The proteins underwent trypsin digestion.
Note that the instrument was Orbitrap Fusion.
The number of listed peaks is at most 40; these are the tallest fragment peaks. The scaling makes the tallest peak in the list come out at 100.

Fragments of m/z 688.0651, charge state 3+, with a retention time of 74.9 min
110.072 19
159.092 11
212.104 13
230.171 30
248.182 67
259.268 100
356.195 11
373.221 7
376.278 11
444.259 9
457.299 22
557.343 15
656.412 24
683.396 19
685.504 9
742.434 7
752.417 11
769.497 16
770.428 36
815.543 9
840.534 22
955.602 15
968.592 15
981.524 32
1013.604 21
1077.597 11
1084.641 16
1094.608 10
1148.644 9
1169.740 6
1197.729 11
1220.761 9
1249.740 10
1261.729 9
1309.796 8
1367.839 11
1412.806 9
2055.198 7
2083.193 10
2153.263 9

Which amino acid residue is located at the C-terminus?
Arginine (R).

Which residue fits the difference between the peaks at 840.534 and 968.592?
Observed 128.058, residue mass 128.059, matched to glutamine (Q).

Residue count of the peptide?
Residue count: 17.

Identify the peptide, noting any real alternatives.
* [TMT6plex]-INPESPNIQAIVIAPTR: 0.99

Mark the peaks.
230.171 [tag ion], 356.195 [y3-NH3], 373.221 [y3], 444.259 [y4], 457.299 [b2], 557.343 [y5], 656.412 [y6], 683.396 [b4], 742.434 [a5], 752.417 [b5-H2O], 769.497 [y7], 770.428 [b5], 840.534 [y8], 968.592 [y9], 981.524 [b7], 1094.608 [b8]

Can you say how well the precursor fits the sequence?
m/z (calc) = 688.0668; error = -2.5 ppm.

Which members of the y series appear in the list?
y3, y4, y5, y6, y7, y8 and y9.

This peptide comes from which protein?
DEAD-box ATP-dependent RNA helicase CshA (cshA, P96614), residues 65 to 81.

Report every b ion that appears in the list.
b2, b4, b5, b7 and b8.